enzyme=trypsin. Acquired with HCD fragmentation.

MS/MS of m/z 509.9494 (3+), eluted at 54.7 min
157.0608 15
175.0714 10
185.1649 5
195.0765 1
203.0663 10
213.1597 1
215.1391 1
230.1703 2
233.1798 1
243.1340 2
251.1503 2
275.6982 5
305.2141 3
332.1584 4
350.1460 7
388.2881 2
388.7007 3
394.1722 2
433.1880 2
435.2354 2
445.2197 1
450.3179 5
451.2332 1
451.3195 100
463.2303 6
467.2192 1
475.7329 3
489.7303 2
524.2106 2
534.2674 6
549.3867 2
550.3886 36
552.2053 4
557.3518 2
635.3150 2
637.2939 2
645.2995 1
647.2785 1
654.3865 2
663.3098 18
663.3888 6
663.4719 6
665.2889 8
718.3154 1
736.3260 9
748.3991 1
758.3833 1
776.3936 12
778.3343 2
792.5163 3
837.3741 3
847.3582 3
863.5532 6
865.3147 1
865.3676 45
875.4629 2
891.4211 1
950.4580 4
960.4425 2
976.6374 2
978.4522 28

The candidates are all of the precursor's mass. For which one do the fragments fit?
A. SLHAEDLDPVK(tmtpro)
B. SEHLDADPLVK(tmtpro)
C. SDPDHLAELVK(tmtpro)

Answer: C

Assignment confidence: confident, 99%
Assigned peaks: 451.3195 -> y1; 550.3886 -> y2; 275.6982 -> y2++; 663.4719 -> y3; 792.5163 -> y4; 863.5532 -> y5; 976.6374 -> y6; 557.3518 -> y7++; 663.3888 -> y9++; 203.0663 -> b2; 552.2053 -> b5; 665.2889 -> b6; 736.3260 -> b7; 865.3676 -> b8; 433.1880 -> b8++; 978.4522 -> b9; 489.7303 -> b9++; 654.3865 -> y9-H2O++; 647.2785 -> b6-H2O; 718.3154 -> b7-H2O; 847.3582 -> b8-H2O; 960.4425 -> b9-H2O; 175.0714 -> a2; 524.2106 -> a5; 637.2939 -> a6; 837.3741 -> a8; 950.4580 -> a9; 185.1649 -> int. LV-CO; 213.1597 -> int. LV; 215.1391 -> int. EL-CO; 243.1340 -> int. EL; 251.1503 -> int. HL; 350.1460 -> int. PDH; 451.2332 -> int. HLAE; 463.2303 -> int. PDHL; 534.2674 -> int. PDHLA; 663.3098 -> int. PDHLAE; 305.2141 -> cleaved tag